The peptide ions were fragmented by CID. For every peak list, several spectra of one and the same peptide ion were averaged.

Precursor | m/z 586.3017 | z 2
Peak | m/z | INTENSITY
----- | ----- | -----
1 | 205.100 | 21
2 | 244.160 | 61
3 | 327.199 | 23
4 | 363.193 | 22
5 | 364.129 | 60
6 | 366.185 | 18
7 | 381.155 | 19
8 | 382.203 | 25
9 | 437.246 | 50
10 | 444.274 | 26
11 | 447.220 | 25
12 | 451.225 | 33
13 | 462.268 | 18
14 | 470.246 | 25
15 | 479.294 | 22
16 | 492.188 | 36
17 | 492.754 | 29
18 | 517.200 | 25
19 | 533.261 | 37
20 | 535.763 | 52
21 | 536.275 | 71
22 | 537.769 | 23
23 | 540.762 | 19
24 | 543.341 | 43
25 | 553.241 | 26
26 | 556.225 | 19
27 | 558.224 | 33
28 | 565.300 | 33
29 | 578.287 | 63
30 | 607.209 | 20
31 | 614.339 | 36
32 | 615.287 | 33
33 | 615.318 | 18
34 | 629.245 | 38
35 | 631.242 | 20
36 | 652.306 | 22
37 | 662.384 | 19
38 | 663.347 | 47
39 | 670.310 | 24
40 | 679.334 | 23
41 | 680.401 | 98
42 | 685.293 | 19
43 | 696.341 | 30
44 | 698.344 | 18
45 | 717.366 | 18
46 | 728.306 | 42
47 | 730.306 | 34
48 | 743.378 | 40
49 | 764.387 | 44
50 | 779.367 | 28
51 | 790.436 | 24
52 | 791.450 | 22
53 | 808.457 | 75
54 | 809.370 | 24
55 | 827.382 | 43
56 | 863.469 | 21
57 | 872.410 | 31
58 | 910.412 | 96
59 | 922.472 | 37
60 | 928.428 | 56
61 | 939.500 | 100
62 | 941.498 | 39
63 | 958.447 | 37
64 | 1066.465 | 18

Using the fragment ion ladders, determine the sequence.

Precursor at m/z 586.3017 and 2+, hence neutral mass 1170.589 Da.

Start at 19.018 (water plus a proton) and follow the y series from the C-terminus:
y2 244.160: +225.142 = a gap that may be K + P (this step gives no order)
y4 444.274: +200.114 = a gap that may be L/I + S, or T + V (this step gives no order)
y5 543.341: +99.067 = V
y6 680.401: +137.060 = H
y7 808.457: +128.056 = Q
y8 939.500: +131.043 = M
Delta (MH+ - last y): 232.10 = a gap that may be M + T (this step gives no order)

Take a proton (1.007) as the start and read the b series from the N-terminus:
b(n) 364.129: +363.122 = an unread stretch
b(n) 492.188: +128.059 = Q
b(n) 629.245: +137.057 = H
b(n) 728.306: +99.061 = V
b(n) 827.382: +99.076 = V
b(n) 928.428: +101.046 = T
Interval from the last b ion to the full peptide (MH+ less H2O): 225.16 = a gap that may be K + P (this step gives no order)

Result: <232.10>MQHVVT<225.142>, incomplete where a mass is shown.

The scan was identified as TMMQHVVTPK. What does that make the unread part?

- TM: calculated 232.088, observed 232.10
- PK: calculated 225.148, observed 225.142
The peptide's calculated mass is 1170.589 Da.

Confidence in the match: 0.99
Assignments: 939.50 -> y8 | 680.40 -> y6 | 910.41 -> b8-18 | 808.46 -> y7 | 244.16 -> y2 | 364.13 -> b3 | 928.43 -> b8 | 535.76 -> y9^2+ | 437.25 -> internal HVVT | 827.38 -> b7 | 543.34 -> y5 | 728.31 -> b6 | 629.25 -> b5 | 922.47 -> y8-17 | 492.19 -> b4 | 444.27 -> y4 | 470.25 -> y8^2+ | 809.37 -> b7-18 | 790.44 -> y7-18 | 327.20 -> y3-18 | 791.45 -> y7-18 M+1 | 205.10 -> a2 | 662.38 -> y6-18